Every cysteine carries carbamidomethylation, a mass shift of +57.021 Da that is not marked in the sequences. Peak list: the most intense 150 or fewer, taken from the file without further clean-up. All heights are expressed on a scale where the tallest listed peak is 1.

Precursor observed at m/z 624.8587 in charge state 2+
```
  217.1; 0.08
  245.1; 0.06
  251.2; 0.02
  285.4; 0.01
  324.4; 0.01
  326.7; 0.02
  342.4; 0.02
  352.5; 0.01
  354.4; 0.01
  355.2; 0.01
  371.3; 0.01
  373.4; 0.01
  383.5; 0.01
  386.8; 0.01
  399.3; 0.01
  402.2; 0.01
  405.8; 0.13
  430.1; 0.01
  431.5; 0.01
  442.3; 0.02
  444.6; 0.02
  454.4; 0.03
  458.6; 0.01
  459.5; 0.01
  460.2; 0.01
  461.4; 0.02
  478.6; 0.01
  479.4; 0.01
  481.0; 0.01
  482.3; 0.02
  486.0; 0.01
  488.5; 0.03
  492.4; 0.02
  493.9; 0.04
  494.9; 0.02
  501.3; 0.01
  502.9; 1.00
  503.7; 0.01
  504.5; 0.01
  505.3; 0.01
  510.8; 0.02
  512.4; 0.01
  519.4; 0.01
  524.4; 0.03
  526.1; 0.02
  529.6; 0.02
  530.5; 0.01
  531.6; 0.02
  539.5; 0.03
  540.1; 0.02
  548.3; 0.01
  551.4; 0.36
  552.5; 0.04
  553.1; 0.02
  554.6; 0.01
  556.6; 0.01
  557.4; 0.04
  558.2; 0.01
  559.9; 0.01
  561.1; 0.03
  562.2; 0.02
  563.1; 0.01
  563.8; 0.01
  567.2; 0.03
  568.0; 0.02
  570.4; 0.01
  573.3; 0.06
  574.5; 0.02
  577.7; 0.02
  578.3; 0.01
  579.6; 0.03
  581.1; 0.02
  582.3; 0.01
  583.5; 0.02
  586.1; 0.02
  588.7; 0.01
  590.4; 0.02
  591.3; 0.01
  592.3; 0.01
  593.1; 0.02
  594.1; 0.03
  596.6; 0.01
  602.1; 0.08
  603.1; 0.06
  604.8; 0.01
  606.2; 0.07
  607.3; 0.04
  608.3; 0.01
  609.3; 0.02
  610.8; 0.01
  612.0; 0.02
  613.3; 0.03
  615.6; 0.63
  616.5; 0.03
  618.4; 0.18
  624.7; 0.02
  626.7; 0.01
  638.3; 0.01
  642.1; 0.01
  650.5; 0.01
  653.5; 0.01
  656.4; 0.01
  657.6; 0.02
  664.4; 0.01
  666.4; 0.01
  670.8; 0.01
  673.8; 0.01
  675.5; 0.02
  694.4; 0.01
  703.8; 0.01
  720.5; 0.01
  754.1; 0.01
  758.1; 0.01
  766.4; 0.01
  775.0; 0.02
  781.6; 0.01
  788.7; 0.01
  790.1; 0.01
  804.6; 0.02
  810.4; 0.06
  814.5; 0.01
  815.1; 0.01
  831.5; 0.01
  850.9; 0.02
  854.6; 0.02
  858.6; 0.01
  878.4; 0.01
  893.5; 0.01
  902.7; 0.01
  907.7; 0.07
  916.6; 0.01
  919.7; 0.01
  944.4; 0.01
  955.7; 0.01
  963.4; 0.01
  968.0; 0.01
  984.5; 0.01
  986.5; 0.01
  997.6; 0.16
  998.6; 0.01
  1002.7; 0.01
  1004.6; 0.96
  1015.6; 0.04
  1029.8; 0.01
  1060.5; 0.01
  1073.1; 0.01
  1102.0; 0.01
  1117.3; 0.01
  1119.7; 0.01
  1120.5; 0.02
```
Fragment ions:
245.1 b2
342.4 b3
405.8 y7++
454.4 y8++
502.9 y9++
551.4 y10++
557.4 y5-NH3
615.6 prec-H2O++
810.4 y7
907.7 y8
997.6 b9-H2O
998.6 b9-H2O 13C
1004.6 y9
1015.6 b9
Top candidate: FPPPHVIQVSK 99%
Modified residues: none
Intensity explained: 59%
Cleavages seen: 5 of 10
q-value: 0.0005
Order not fixed by the main ion series: H5-V9, S10-K11

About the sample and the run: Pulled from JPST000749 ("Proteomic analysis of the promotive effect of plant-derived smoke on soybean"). Sample details: organism: Glycine max (soybean). The digesting enzyme was trypsin. MS instrument: LTQ Orbitrap. Fragment tolerance: 0.5 m/z.